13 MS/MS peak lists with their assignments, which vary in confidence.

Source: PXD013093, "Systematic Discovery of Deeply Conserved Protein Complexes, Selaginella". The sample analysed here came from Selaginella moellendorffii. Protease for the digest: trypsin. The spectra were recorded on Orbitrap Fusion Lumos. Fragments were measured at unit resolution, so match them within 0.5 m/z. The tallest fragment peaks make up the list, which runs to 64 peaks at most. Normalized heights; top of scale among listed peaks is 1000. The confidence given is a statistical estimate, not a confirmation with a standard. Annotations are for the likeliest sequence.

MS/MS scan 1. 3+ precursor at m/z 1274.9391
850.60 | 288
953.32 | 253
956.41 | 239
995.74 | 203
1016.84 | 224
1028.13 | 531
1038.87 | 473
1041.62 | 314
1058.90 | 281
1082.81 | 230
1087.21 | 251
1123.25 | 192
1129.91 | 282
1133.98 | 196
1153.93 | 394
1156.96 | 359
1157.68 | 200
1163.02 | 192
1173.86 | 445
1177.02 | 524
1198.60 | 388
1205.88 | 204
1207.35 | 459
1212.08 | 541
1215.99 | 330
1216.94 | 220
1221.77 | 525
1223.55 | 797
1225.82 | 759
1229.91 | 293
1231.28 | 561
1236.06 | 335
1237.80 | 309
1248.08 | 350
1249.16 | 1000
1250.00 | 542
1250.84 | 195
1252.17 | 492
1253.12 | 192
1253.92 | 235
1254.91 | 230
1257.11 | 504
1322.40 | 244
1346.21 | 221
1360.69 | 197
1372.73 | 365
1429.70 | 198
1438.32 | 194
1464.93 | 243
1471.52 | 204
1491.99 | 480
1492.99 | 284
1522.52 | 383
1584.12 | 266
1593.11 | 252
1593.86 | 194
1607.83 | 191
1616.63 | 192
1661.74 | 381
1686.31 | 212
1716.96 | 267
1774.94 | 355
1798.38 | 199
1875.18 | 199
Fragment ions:
y8: 850.60
y14: 1491.99
y16 +GI: 1661.74
y19++ +YDD: 1028.13
y22++ +IAL: 1177.02
y29++: 1616.63
b31++: 1716.96
y14 isotope: 1492.99
Sequence: DKSPYFQSFEQIIALYDDGIELGQDVSSTNANEK as its M+1 isotope, about even, 60%; else something unlisted, about even, 40%

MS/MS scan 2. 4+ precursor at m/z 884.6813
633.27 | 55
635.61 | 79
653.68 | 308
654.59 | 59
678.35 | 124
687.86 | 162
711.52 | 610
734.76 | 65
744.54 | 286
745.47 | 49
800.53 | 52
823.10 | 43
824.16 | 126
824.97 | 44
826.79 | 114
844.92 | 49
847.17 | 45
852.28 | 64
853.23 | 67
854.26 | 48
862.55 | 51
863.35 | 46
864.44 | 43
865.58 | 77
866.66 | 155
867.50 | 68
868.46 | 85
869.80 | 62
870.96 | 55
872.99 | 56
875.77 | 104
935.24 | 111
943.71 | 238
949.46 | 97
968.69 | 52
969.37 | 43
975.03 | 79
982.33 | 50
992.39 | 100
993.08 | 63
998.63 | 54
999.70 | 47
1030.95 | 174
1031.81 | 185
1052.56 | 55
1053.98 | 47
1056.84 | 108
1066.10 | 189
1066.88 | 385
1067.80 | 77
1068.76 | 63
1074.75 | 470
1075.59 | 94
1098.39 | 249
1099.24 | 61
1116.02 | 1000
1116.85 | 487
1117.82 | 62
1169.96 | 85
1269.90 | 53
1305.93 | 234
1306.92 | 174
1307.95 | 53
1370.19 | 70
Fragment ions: no ion series assigned
Sequence: unknown

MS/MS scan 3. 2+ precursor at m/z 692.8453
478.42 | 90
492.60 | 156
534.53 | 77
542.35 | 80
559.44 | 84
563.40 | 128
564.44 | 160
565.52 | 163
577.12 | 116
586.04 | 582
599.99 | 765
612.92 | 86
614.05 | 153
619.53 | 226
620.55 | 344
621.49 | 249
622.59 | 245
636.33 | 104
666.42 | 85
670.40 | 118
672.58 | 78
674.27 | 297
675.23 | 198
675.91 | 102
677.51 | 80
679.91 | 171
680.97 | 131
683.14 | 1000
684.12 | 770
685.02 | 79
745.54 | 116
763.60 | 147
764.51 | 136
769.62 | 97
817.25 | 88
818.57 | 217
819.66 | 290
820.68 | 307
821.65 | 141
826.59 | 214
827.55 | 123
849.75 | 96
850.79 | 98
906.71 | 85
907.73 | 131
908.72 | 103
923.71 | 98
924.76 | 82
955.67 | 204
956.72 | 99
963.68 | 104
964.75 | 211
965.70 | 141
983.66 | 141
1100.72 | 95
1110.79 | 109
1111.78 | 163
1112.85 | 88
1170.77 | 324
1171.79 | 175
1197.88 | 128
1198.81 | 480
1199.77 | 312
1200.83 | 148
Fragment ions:
y3 +LW[+3.9949]R: 478.42
y4 +S: 565.52
y6 +FG: 769.62
y7 +G: 826.59
y8 +E: 955.67
y10 +SQ: 1170.77
y10++: 586.04
b5: 559.44
b7 +GF: 763.60
b8 +G: 820.68
b7-H2O: 745.54
b8 isotope: 821.65
y7 isotope: 827.55
y8 isotope: 956.72
y10 isotope: 1171.79
Sequence: TISQEGFGSLW[+3.9949]R, highly likely, 85%; else something unlisted, less likely, 15%
Molecular formula: C61H93N17O20
Explained intensity: 23%
Source protein: ADP/ATP translocase (SELMODRAFT_230650, D8R367)
Order not shown by the fragments: T1-I2, S3-Q4, L10-R12

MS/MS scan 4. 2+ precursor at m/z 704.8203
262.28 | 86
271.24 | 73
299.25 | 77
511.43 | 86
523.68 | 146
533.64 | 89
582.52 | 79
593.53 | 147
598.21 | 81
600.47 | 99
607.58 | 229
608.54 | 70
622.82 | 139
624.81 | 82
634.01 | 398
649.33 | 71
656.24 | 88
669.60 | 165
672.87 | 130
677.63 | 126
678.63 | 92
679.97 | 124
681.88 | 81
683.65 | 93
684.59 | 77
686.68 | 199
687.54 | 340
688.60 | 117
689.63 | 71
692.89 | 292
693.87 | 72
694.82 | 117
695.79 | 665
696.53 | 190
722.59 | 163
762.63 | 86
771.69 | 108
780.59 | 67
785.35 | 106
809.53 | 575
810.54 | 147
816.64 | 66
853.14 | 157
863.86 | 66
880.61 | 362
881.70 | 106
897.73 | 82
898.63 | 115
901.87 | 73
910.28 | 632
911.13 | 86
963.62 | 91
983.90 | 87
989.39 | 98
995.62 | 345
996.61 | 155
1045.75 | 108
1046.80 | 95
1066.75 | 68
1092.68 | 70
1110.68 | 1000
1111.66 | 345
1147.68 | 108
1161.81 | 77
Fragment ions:
y2 +SR: 262.28
y4 +W[+31.9898]L: 593.53
y5 +E: 722.59
y6 +S: 809.53
y7 +A: 880.61
y8 +D: 995.62
y9 +D: 1110.68
y11++ +GV: 634.01
b4: 299.25
b7 +DDA: 600.47
b8 +S: 687.54
b9 +E: 816.64
b11 +W[+31.9898]L: 1147.68
y9-H2O: 1092.68
b6-H2O: 511.43
b7-H2O: 582.52
a4: 271.24
y12++ or b8-H2O: 669.60
parent-H2O++: 695.79
b8 isotope: 688.60
y6 isotope: 810.54
y7 isotope: 881.70
y8 isotope: 996.61
y9 isotope: 1111.66
Sequence: AAGVDDASEW[+31.9898]LSR, highly likely, 85%; else something unlisted, less likely, 15%
Molecular formula: C58H89N17O24
Explained intensity: 54%
Order not shown by the fragments: G3-V4, W10-L11, S12-R13

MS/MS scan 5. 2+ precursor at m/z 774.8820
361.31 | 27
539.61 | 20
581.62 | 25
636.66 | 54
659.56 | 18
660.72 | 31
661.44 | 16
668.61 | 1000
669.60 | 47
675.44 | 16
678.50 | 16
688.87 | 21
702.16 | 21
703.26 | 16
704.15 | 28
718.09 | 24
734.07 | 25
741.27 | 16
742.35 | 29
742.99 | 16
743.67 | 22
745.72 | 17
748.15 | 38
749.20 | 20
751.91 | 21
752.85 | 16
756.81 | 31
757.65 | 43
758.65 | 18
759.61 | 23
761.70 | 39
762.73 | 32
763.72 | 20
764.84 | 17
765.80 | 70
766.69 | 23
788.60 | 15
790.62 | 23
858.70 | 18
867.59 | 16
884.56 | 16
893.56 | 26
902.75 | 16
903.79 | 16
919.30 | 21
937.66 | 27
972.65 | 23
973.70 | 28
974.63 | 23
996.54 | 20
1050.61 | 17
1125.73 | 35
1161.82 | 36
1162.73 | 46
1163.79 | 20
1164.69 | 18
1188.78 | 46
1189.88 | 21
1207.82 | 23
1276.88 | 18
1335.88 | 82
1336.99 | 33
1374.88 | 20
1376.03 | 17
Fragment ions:
y2 +WR: 361.31
y8: 1125.73
y10 +PI: 1335.88
y10++: 668.61
y11++ +V: 718.09
b10: 1188.78
b11 +W: 1374.88
b10 isotope: 1189.88
y10 isotope: 1336.99
b11 isotope: 1376.03
Sequence: NVPIEEM[+31.9898]MLVWR, more likely than not, 70%; else NVPIEEMM[+31.9898]LVWR, less likely, 20%

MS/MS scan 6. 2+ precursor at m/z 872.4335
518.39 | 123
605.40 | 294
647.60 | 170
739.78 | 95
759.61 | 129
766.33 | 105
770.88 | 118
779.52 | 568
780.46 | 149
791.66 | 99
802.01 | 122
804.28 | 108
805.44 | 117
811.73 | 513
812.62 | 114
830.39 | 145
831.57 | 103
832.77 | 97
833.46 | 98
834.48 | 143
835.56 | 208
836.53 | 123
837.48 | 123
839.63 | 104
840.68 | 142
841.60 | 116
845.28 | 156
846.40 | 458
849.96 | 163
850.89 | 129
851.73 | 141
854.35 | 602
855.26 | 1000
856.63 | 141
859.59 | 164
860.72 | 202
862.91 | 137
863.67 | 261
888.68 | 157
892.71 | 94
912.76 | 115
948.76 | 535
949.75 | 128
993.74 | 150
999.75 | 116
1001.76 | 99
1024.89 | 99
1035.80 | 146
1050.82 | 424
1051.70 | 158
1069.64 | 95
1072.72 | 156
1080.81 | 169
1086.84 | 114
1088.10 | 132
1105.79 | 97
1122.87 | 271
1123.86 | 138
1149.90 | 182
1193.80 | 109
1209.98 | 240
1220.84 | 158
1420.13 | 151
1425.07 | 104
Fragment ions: no ion series assigned
Sequence: no confident match

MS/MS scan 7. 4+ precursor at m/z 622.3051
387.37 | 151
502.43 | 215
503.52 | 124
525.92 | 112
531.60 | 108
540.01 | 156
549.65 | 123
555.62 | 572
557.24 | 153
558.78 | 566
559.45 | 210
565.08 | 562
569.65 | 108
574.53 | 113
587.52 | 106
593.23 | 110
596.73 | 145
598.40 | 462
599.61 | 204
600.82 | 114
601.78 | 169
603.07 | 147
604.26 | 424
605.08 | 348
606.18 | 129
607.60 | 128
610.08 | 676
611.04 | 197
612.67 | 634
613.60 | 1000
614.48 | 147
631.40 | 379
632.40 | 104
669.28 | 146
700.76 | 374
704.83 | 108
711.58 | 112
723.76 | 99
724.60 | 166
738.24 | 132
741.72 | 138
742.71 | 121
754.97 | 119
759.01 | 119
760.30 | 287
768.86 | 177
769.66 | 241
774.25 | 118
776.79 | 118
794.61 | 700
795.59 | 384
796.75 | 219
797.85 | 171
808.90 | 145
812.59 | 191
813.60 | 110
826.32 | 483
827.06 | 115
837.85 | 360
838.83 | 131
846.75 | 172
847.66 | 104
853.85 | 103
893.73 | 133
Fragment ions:
y3 +LVR: 387.37
y4 +D: 502.43
y5 +E: 631.40
y6 +Y: 794.61
y7 +V: 893.73
y13++: 837.85
b5: 598.40
b6 +L: 711.58
b7 +T: 812.59
b9++ +HE: 540.01
b10++ +E: 604.26
b14++: 846.75
b14+++: 565.08
b17+++ or y17+++: 700.76
y5 isotope: 632.40
y6 isotope: 795.59
b7 isotope: 813.60
Sequence: NDRPDLTHEEKEQVYEDLVR as its M+1 isotope, almost certain, 99%
Molecular formula: C105H165N31O39
Explained intensity: 33%
Order not shown by the fragments: N1-D5, H8-E9, K11-Q13, L18-R20

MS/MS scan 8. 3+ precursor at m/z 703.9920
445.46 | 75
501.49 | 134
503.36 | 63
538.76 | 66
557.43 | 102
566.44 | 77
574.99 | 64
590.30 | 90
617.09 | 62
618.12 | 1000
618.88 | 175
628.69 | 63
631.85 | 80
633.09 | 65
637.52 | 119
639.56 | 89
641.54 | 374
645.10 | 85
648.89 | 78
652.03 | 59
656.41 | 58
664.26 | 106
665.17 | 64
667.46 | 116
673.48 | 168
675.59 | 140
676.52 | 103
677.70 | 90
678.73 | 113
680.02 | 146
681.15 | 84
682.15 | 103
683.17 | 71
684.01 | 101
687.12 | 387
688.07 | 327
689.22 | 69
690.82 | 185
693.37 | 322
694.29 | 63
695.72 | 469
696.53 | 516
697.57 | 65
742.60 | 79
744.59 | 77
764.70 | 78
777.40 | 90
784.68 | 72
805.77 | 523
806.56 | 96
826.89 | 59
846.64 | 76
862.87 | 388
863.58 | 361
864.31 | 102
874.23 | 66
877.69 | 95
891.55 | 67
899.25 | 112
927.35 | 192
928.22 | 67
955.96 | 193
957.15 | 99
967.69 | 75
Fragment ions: no ion series assigned
Sequence: no confident match

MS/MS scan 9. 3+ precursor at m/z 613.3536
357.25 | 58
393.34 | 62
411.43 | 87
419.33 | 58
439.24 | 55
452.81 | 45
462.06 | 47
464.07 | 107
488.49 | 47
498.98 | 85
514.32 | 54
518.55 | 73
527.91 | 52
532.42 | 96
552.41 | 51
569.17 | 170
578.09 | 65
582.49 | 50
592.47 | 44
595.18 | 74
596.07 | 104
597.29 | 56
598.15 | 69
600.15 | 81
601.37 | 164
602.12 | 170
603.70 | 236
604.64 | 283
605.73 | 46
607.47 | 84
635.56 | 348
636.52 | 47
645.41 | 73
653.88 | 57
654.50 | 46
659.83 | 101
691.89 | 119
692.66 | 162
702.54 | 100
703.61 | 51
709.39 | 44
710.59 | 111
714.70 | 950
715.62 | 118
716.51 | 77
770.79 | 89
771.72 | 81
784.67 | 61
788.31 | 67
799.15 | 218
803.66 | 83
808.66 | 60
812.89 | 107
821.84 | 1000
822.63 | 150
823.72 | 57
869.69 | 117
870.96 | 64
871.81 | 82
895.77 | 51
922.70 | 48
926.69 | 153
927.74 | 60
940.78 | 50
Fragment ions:
y4: 488.49
y8: 926.69
y8++: 464.07
y9++ +K: 527.91
y10++ +E: 592.47
y12++ +PF: 714.70
y14++ +TL: 821.84
b4: 411.43
b7 +PFE: 784.67
y8 isotope: 927.74
Sequence: PVTLPFEKPIIDLEAR, almost certain, 99%
Molecular formula: C86H140N20O24
Explained intensity: 33%
Source protein: acetyl-CoA carboxytransferase (SELMODRAFT_162780, D8TBU9)
Order not shown by the fragments: P1-V2, T3-L4, P5-F6, P9-D12, L13-R16

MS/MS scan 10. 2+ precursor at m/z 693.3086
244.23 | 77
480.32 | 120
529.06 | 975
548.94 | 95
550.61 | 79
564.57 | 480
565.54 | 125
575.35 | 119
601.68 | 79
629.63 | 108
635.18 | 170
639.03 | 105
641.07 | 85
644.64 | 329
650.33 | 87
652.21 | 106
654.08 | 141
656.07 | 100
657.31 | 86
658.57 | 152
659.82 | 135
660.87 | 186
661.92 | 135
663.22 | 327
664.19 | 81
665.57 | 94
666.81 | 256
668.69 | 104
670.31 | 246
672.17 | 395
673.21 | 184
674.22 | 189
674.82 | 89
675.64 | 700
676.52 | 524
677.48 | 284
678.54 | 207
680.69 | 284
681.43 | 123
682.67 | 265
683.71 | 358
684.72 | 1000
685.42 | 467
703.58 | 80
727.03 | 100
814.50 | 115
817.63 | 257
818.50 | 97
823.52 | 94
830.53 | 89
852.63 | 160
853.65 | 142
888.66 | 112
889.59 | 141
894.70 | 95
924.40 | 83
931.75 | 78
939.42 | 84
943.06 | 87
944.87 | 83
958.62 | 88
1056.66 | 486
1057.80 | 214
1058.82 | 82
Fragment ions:
y2 +PK: 244.23
y7: 817.63
y8 +A: 888.66
y10 +PA: 1056.66
y10++: 529.06
y11++ +A: 564.57
b5-H2O: 480.32
parent-H2O++: 684.72
y7 isotope: 818.50
y10 isotope: 1057.80
Sequence: EEAPAADEEEAPK, highly likely, 95%
Molecular formula: C57H88N14O26
Explained intensity: 29%
Order not shown by the fragments: P4-A5, D7-A11, P12-K13

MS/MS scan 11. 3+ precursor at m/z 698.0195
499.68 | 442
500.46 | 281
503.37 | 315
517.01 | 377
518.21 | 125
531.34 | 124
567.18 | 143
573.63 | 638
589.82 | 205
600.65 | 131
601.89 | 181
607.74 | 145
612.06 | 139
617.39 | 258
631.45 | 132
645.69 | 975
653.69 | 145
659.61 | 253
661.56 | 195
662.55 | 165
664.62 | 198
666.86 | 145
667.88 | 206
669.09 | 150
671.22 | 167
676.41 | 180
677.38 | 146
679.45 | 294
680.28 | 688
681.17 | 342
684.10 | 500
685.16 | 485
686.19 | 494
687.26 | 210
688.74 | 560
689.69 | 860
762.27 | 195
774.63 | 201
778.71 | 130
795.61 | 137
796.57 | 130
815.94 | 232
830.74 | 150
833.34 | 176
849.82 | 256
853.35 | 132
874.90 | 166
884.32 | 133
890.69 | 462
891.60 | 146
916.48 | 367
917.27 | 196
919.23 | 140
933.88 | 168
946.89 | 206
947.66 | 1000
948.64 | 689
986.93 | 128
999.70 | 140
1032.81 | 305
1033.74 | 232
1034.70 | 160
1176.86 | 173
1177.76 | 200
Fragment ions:
y8: 890.69
y9 +G: 947.66
y15++: 795.61
b4: 503.37
b5 +P: 600.65
b9: 1032.81
b9++: 517.01
b10++ +L: 573.63
b12++ +GD: 659.61
b13-H2O++: 686.19
y8 isotope: 891.60
y9 isotope: 948.64
b9 isotope: 1033.74
Sequence: GVW[+31.9898]QPFTALLGDAPDTFPK, less likely, 25%; else something unlisted, more likely than not, 75%

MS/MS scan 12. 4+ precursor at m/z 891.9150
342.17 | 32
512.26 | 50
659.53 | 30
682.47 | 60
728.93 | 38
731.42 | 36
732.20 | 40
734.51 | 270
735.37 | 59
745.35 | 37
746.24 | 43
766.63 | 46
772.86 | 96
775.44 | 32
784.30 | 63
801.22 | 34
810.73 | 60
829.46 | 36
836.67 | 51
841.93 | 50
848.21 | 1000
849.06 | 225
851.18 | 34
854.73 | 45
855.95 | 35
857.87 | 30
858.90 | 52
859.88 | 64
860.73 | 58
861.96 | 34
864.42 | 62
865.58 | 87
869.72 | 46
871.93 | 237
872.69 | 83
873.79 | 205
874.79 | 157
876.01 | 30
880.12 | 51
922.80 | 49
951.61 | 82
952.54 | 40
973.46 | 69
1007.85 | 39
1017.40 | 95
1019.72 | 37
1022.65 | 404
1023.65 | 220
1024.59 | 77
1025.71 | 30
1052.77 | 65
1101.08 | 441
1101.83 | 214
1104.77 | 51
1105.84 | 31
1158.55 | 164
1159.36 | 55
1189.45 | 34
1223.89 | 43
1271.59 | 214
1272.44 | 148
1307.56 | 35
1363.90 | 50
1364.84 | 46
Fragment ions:
y7: 731.42
y18++: 973.46
y19++ +S: 1017.40
y20++ +A: 1052.77
y21++ +P: 1101.08
y22++ +D: 1158.55
y22+++: 772.86
y24++ +PE: 1271.59
y24+++: 848.21
y25+++ +A: 871.93
b9: 951.61
b10 +A: 1022.65
y21+++ or b7-NH3: 734.51
b9 isotope: 952.54
b10 isotope: 1023.65
Sequence: AEEAHVNAEAPEDPASTADEAEIVKEEAPASQ[+0.9840]EK as its M+1 isotope, more likely than not, 75%; else AEEAHVNAEAPEDPASTADEAEIVKEEAPASQEK as its M+2 isotope, less likely, 10%; else something unlisted, less likely, 15%
Source protein: Elongation factor Ts (SELMODRAFT_60716, D8QTN3)

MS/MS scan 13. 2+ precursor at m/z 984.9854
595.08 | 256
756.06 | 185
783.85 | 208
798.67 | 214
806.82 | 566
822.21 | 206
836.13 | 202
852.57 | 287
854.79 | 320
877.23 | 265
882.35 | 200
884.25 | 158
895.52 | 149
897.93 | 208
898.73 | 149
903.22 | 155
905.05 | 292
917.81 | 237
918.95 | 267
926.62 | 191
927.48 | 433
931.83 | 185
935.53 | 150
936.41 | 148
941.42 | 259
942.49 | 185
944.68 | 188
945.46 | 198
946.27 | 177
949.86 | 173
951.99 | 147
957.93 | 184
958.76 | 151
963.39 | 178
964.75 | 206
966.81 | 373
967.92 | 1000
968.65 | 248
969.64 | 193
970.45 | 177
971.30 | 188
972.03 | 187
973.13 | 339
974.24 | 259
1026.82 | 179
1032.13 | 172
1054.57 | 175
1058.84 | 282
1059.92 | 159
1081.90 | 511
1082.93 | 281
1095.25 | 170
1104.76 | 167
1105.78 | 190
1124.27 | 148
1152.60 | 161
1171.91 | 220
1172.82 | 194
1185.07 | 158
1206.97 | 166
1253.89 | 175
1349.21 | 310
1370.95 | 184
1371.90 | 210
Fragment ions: no ion series assigned
Sequence: no reliable match